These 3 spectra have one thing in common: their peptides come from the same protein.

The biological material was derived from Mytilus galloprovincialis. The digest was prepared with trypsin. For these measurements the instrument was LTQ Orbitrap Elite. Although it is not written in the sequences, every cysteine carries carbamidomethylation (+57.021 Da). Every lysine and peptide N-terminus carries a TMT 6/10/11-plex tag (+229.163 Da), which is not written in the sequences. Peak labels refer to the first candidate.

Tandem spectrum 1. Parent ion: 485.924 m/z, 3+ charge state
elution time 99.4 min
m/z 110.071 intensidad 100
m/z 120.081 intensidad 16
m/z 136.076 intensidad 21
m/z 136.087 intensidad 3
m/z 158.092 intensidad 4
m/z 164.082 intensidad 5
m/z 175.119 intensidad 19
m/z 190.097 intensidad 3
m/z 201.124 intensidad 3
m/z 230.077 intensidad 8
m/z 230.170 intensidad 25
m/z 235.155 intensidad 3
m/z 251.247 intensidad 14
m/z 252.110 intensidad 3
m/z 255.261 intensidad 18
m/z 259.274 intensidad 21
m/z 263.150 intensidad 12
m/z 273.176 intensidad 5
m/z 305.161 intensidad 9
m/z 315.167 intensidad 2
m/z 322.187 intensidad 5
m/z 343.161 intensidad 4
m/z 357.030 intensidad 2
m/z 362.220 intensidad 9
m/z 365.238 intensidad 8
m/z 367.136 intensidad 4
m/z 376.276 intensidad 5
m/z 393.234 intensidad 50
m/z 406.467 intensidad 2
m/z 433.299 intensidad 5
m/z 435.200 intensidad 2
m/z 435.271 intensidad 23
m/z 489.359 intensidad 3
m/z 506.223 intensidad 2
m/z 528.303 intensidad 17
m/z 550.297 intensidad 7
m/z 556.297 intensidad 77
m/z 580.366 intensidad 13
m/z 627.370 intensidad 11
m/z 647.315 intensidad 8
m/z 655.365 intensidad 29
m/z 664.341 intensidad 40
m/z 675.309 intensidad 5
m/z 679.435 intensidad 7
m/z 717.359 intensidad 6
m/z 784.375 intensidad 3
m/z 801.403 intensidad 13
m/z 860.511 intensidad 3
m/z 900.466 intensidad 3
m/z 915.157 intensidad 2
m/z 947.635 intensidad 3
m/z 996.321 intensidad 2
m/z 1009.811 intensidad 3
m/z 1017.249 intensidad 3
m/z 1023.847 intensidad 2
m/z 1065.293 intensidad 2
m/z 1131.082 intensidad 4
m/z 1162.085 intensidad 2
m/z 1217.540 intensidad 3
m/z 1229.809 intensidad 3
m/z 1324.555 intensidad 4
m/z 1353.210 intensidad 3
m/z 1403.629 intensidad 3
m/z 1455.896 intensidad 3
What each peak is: 110.071 imm(H), 120.081 imm(F), 136.076 imm(Y), 158.092 y(1)-NH3, 175.119 y(1), 230.077 internal ND, 230.170 intact tag, 252.110 internal HN, 305.161 y(2)-NH3, 322.187 y(2), 343.161 internal NDI, 365.238 a(1), 367.136 internal HND, 393.234 b(1), 435.271 y(3), 528.303 a(2), 550.297 y(4), 556.297 b(2), 627.370 a(3), 647.315 y(5)-NH3, 655.365 b(3), 664.341 y(5), 784.375 y(6)-NH3, 801.403 y(6), 900.466 y(7)
Possible peptides: {"YYVHNDIFR": "99%"}

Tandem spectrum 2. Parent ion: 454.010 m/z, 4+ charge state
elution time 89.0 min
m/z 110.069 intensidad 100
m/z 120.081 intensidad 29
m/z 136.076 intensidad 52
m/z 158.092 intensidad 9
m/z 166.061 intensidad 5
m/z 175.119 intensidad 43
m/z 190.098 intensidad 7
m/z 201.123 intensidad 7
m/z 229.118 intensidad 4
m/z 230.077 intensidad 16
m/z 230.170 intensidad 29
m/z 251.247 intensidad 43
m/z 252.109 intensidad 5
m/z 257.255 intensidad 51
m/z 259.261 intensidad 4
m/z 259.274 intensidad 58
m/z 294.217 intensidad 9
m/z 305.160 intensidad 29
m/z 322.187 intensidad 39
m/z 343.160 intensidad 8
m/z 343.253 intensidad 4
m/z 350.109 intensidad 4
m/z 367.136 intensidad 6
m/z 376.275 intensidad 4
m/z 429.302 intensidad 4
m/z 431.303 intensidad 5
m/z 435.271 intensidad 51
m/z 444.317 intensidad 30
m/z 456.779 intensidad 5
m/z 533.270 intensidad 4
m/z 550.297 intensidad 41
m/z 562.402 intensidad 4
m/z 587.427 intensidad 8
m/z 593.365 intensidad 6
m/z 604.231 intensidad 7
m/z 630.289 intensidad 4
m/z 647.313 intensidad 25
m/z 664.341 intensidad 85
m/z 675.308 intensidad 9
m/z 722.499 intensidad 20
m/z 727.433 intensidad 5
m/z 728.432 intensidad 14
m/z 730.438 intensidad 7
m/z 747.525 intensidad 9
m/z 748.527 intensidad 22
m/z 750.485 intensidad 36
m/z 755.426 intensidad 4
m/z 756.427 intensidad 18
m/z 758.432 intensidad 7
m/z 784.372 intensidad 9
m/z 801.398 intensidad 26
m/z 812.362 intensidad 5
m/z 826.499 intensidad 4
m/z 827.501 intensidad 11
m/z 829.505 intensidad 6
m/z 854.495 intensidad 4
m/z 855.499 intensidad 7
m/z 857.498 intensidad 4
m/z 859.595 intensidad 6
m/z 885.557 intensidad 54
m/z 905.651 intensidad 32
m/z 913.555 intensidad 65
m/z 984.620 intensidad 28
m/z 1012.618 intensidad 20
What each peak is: 120.081 imm(F), 136.076 imm(Y), 158.092 y(1)-NH3, 175.119 y(1), 201.123 internal DI-CO, 229.118 internal DI, 230.077 internal ND, 230.170 intact tag, 252.109 internal HN, 294.217 b(1)++, 305.160 y(2)-NH3, 322.187 y(2), 343.160 internal NDI, 367.136 internal HND, 435.271 y(3), 533.270 y(4)-NH3, 550.297 y(4), 587.427 b(1), 647.313 y(5)-NH3, 664.341 y(5), 722.499 a(2), 750.485 b(2), 784.372 y(6)-NH3, 801.398 y(6), 885.557 a(3), 913.555 b(3), 984.620 a(4), 1012.618 b(4)
Possible peptides: {"KYYVHNDIFR": "99%"}

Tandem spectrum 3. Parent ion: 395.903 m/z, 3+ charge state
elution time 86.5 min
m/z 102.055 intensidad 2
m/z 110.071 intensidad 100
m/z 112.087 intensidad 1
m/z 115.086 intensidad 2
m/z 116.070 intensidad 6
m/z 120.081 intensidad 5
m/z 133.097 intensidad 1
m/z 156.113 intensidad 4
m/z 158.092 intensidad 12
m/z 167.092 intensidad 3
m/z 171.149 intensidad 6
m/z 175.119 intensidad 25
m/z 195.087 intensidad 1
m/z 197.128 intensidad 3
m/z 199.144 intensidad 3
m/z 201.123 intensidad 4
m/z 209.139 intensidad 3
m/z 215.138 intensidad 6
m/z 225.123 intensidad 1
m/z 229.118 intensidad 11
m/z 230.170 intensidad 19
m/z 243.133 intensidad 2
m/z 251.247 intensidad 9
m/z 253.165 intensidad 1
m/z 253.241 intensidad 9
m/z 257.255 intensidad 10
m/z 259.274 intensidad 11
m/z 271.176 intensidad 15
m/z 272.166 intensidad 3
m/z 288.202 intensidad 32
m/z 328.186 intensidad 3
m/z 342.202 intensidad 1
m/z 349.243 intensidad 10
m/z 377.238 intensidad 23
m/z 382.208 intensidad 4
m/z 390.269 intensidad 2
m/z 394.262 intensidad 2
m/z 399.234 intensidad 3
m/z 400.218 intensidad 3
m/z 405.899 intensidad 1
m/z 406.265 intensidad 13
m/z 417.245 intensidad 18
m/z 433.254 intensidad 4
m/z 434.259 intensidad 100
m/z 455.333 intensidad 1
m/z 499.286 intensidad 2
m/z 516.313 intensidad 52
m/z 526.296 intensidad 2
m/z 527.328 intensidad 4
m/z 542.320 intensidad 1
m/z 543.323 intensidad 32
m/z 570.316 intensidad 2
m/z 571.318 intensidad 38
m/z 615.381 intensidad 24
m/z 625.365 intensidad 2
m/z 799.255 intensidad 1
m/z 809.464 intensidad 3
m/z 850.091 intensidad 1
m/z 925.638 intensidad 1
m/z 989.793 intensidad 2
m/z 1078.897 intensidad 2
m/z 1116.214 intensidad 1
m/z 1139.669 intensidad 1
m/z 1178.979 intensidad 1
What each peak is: 102.055 imm(E), 110.071 imm(H), 112.087 imm(R-NH3), 120.081 imm(F), 158.092 y(1)-NH3, 167.092 internal GH-CO, 171.149 internal VV-CO, 175.119 y(1), 195.087 internal GH, 199.144 internal VV, 201.123 internal VE-CO, 215.138 internal EL-CO, 225.123 internal EL-H2O, 229.118 internal VE, 230.170 intact tag, 243.133 internal EL, 271.176 y(2)-NH3, 288.202 y(2), 328.186 internal VVE, 342.202 internal VEL, 349.243 a(1), 377.238 b(1), 399.234 y(3)-H2O, 400.218 y(3)-NH3, 406.265 a(2), 417.245 y(3), 434.259 b(2), 499.286 y(4)-NH3, 516.313 y(4), 543.323 a(3), 571.318 b(3), 615.381 y(5), 809.464 y(7)
Possible peptides: {"FGHVVELR": "99%"}

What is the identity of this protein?
Uncharacterized protein (MGAL_10B020945, A0A8B6FME8).

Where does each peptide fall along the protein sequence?
KYYVHNDIFR (121-130), YYVHNDIFR (122-130), FGHVVELR (365-372).

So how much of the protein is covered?
Coverage: 18 of 486 residues, 4%.